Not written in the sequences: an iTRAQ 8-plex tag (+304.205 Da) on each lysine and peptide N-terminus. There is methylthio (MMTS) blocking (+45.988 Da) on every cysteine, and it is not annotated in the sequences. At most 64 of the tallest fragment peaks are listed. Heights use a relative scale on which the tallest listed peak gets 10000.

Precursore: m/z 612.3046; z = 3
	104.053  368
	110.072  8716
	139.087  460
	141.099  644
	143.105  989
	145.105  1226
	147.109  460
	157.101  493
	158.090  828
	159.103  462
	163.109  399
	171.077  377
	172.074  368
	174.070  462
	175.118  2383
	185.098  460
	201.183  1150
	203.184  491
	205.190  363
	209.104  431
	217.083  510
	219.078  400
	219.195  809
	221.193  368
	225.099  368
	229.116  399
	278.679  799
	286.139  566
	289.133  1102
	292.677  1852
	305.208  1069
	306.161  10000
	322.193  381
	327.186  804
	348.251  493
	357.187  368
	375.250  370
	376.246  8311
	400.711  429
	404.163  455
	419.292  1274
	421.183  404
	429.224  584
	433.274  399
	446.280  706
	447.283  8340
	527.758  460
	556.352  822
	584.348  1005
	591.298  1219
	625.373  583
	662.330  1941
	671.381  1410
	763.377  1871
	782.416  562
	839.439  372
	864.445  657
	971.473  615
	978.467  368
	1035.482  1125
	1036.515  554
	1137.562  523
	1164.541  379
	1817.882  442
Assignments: 175.118 is y(1) | 306.161 is y(2) | 421.183 is y(3) | 591.298 is y(5) | 662.330 is y(6) | 763.377 is y(7) | 978.467 is y(9) | 1035.482 is y(10) | 1164.541 is y(11) | 376.246 is b(1) | 447.283 is b(2) | 584.348 is b(3) | 292.677 is b(3)++ | 671.381 is b(4) | 400.711 is b(5)++ | 429.224 is b(6)++ | 971.473 is b(7) | 158.090 is y(1)-NH3 | 289.133 is y(2)-NH3 | 404.163 is y(3)-NH3 | 327.186 is b(4)-H2O++ | 782.416 is b(5)-H2O | 839.439 is b(6)-H2O | 527.758 is b(8)-H2O++ | 348.251 is a(1) | 419.292 is a(2) | 556.352 is a(3) | 209.104 is internal AH | 217.083 is internal SE | 225.099 is internal HS | 286.139 is internal GLD | 104.053 is imm(M) | 110.072 is imm(H)
ID: AAHSEGNTTAGLDMR (confidence 0.99)
Mods: only the fixed ones | Molecular formula: C67[13C]7H123N24[15N]O27S | Precursor error: -1.4 ppm | Share of listed intensity explained: 77% | Backbone bonds with an ion: 13 of 14 | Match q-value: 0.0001 | Source protein: T-complex protein 1 subunit beta (CCT2, P78371) | Taxon: Homo sapiens

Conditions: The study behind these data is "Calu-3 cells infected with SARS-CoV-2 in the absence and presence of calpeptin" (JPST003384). Source species: Homo sapiens. Sample details: strain: Calu-3; material: cells. Digested with trypsin. Spectra were acquired on TripleTOF 5600.